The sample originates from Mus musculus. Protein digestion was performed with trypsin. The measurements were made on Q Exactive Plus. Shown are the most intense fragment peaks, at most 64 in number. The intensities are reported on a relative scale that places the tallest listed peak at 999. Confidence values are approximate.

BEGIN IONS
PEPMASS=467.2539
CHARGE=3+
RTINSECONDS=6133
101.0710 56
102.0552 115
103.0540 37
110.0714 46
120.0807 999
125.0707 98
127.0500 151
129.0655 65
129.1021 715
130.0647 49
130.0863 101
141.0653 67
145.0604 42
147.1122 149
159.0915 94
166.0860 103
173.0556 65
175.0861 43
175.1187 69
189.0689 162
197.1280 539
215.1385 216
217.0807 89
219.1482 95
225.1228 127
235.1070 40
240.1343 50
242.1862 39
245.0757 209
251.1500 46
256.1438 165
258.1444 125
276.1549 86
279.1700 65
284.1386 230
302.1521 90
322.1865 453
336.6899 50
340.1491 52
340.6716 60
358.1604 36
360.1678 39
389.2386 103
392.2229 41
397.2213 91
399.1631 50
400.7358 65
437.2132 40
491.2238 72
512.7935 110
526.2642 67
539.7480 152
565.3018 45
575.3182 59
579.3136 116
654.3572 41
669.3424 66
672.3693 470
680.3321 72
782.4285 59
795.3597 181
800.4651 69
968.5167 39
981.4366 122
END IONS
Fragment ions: {"y1 +K": 147.11, "y2 +E": 276.15, "y3 +I": 389.24, "y4 +W": 575.32, "y5 +P": 672.37, "y5^2+": 336.69, "y6 +K": 800.47, "y6^2+": 400.74, "y9^2+ +DEL": 579.31, "b3 +ELD": 358.16, "y1-H2O": 129.10, "y1-NH3": 130.09, "y2-H2O": 258.14, "y5-H2O": 654.36, "y6-NH3^2+": 392.22, "y8-H2O^2+": 512.79, "b2-H2O": 225.12, "b3-H2O": 340.15, "a1": 102.06, "a2": 215.14, "internal PWI": 397.22, "internal PWIE": 526.26, "W immonium": 159.09}
Peptide call: ELDELKPWIEK
ID confidence: firm, 99%
Formula: C65H102N14O20; Bonds covered: 8 of 10; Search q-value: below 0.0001; Organism: Mus musculus; Neutral mass: 1398.740 Da; Order not shown by the fragments: E1-L2, E4-L5
Further peaks fit a co-eluting peptide: GDFPWDDKDFR [z=3] - b2 173.06, y1 175.12, y2 322.19, y3 437.21, y5 680.33, y6 795.36, y7 981.44